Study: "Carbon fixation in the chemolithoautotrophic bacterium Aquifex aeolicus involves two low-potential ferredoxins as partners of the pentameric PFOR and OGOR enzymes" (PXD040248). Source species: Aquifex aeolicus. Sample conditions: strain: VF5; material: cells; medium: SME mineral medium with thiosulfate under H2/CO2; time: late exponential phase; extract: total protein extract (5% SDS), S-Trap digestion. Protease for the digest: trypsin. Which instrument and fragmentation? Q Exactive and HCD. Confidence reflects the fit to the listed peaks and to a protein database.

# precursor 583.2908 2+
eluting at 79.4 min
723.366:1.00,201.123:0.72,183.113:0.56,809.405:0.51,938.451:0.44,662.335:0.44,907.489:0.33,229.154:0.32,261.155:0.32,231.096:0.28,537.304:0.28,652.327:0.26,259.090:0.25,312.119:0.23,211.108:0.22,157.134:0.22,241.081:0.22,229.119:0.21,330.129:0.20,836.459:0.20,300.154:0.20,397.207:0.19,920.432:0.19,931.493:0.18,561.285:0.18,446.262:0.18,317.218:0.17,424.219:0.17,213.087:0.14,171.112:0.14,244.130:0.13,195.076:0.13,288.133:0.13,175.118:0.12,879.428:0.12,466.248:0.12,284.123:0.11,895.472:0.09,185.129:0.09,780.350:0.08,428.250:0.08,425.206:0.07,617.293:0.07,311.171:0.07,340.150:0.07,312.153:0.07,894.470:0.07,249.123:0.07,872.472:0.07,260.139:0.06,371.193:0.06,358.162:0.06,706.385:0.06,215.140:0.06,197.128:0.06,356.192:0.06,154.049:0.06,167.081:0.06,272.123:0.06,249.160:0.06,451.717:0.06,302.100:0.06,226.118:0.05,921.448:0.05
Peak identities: 261.155 [y2 +NK], 424.219 [y3 +Y], 537.304 [y4 +L], 652.327 [y5 +D], 723.366 [y6 +A], 836.459 [y7 +I], 907.489 [y8 +A], 259.090 [b2 +EE], 330.129 [b3 +A], 244.130 [y2-NH3], 241.081 [b2-H2O], 312.119 [b3-H2O], 425.206 [b4-H2O], 231.096 [a2], 300.154 [int IAD], 371.193 [int AIAD]
Ranked matches:
1) EEAIADLYNK, near certain
Chemical formula: C51H80N12O19
Precursor error: +0.7 ppm
Backbone bonds with an ion: 7 of 9
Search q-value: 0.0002
Protein match: Putative prefoldin subunit alpha (aq_759, O66961)
Location: 122-131
Species: Aquifex aeolicus
Precursor neutral mass: 1164.567 Da
Cleavage: one end was not made by the enzyme
Order not fixed by the main ion series: N9-K10